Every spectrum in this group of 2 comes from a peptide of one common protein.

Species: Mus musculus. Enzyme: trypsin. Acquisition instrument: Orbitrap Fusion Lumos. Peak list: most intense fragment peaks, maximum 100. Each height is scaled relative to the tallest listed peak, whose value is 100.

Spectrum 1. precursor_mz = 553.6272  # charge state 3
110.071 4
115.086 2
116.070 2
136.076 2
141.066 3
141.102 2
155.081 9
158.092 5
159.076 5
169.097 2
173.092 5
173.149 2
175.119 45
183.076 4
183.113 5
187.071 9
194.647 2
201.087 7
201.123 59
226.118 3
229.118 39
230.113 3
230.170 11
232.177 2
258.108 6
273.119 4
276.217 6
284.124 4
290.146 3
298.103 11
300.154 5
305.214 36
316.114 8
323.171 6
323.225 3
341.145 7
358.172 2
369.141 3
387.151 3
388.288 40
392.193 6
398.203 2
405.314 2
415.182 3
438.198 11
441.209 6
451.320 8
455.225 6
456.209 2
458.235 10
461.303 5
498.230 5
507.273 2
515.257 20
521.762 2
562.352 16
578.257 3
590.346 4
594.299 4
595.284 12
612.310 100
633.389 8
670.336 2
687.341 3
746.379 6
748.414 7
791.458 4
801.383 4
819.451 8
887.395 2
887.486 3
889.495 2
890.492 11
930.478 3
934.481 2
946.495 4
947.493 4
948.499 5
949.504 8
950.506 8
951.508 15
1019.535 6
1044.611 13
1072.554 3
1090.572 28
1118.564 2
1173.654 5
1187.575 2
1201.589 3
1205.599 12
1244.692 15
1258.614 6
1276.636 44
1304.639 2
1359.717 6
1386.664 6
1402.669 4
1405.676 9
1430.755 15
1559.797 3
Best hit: VEADAEK(+304.21)PGPADR 99%
Fragment assignments: 141.102 = internal PA-CO; 155.081 = internal PG; 158.092 = y1-NH3; 159.076 = internal AD-CO; 169.097 = internal PA; 173.092 = internal EA-CO; 175.119 = y1; 183.076 = internal EA-H2O; 187.071 = internal AD; 201.087 = internal EA; 201.123 = a2; 226.118 = internal GPA; 229.118 = b2; 258.108 = internal ADA; 273.119 = y2-NH3; 284.124 = internal PAD; 290.146 = y2; 298.103 = internal EAD-H2O; 300.154 = b3; 305.214 = tag ion; 316.114 = internal EAD; 323.171 = internal PGPA; 341.145 = internal GPAD; 387.151 = internal EADA; 415.182 = b4; 438.198 = internal PGPAD; 441.209 = y4-NH3; 458.235 = y4; 498.230 = y5-NH3; 515.257 = y5; 562.352 = internal EK(+304.21); 594.299 = y6-H2O; 595.284 = y6-NH3; 612.310 = y6; 633.389 = internal AEK(+304.21); 748.414 = internal DAEK(+304.21); 1044.611 = y7; 1173.654 = y8; 1244.692 = y9; 1359.717 = y10; 1430.755 = y11; 1559.797 = y12

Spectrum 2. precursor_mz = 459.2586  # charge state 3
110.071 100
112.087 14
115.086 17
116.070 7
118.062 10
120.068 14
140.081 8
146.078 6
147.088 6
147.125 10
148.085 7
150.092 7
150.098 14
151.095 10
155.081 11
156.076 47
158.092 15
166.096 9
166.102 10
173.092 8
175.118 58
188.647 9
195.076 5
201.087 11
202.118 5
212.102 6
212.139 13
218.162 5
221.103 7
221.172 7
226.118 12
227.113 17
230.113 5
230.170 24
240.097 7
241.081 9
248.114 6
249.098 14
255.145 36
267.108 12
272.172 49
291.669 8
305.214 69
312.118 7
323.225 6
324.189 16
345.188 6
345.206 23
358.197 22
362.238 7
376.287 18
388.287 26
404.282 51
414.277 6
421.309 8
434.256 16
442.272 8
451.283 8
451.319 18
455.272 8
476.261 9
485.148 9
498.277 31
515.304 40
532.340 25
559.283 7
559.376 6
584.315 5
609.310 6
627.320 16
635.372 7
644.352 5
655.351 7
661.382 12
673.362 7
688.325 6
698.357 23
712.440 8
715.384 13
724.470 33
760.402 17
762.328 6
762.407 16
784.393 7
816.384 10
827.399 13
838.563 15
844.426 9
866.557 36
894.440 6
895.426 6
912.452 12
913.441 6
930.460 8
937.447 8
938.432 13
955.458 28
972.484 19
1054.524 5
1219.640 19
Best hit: (+304.21)-VQEAESRPR 99%
Fragment assignments: 112.087 = imm R-NH3; 158.092 = y1-NH3; 175.118 = y1; 255.145 = y2-NH3; 272.172 = y2; 305.214 = tag ion; 358.197 = y6²⁺; 376.287 = a1; 404.282 = b1; 498.277 = y4-NH3; 515.304 = y4; 532.340 = b2; 627.320 = y5-NH3; 644.352 = y5; 661.382 = b3; 698.357 = y6-NH3; 715.384 = y6; 827.399 = y7-NH3; 844.426 = y7; 955.458 = y8-NH3; 972.484 = y8

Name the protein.
Rho guanine nucleotide exchange factor 1 (Arhgef1, Q61210).

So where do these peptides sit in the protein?
VEADAEKPGPADR (287-299), VQEAESRPR (539-547).

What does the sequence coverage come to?
2% (22 of 920 residues).